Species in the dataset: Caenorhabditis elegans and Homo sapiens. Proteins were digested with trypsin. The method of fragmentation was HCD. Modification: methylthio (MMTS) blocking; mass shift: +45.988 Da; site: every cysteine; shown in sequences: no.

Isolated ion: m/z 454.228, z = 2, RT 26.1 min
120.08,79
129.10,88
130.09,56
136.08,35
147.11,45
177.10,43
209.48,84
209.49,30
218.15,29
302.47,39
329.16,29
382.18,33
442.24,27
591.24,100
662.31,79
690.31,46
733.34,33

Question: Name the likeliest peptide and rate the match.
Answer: {"RGDLCVAK": "99%"}

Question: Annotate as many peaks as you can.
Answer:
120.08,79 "?"
129.10,88 "y1-H2O"
130.09,56 "y1-NH3"
136.08,35 "?"
147.11,45 "y1"
177.10,43 "?"
209.48,84 "?"
209.49,30 "?"
218.15,29 "y2"
302.47,39 "?"
329.16,29 "b3"
382.18,33 "?"
442.24,27 "b4"
591.24,100 "b5"
662.31,79 "a6"
690.31,46 "b6"
733.34,33 "y7-H2O"

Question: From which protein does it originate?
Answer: Staphylococcal nuclease domain-containing protein 1 (tsn-1, Q19328, Caenorhabditis elegans), residues 743 to 750.